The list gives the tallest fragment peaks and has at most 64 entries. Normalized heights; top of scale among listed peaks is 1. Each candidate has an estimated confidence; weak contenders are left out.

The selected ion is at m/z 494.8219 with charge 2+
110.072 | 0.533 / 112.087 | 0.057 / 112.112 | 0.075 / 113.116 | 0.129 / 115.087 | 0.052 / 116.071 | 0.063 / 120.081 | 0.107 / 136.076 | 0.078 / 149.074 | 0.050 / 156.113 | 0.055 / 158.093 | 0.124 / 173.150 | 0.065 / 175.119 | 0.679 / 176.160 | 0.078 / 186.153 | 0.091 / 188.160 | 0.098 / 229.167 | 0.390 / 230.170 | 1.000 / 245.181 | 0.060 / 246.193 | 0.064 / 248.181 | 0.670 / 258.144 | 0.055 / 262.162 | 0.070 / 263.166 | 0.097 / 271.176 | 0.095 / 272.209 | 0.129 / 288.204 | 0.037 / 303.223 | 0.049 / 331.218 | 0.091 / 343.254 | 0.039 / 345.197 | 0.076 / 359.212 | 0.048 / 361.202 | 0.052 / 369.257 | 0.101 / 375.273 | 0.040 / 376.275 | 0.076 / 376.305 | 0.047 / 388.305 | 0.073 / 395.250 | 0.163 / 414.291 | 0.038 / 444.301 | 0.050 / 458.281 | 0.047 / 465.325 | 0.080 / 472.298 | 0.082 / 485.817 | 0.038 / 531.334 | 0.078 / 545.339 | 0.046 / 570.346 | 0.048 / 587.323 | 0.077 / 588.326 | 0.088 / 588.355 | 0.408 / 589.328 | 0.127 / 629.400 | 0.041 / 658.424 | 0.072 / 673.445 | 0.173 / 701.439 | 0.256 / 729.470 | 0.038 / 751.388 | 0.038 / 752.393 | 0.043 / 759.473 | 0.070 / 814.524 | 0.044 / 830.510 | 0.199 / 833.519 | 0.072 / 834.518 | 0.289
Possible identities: {"[TMT6plex]-TLSGILR": "probable, 95%"}
Formula: C41[13C]4H82N11[15N]O12
Explained intensity: 40%
Source protein: Methyl-accepting chemotaxis sensory transducer (Synpcc7942_1015, Q31PH4)
Residues: 633-639
Measured neutral mass: 987.629 Da
Assignments: y1 at 175.119, y2 at 288.204, y5 at 545.339, y6 at 658.424, b1 at 331.218, b2 at 444.301, b3 at 531.334, b4 at 588.355, b5 at 701.439, b6 at 814.524, y1-NH3 at 158.093, y2-NH3 at 271.176, b4-H2O at 570.346, a1 at 303.223, a5 at 673.445, precursor-H2O²⁺ at 485.817, internal LSG at 258.144, imm(R-NH3) at 112.087, whole tag at 230.170

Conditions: Species of origin: Synechococcus elongatus PCC 7942 = FACHB-805. Experimental condition: strain: PCC 7942; method: TMT labelling, nanoLC-MS/MS Q Exactive HF-X, HCD DDA; mixed conditions: uninduced, 2 h induced, 4 h induced degron system (3 replicates each). Cleaved with trypsin.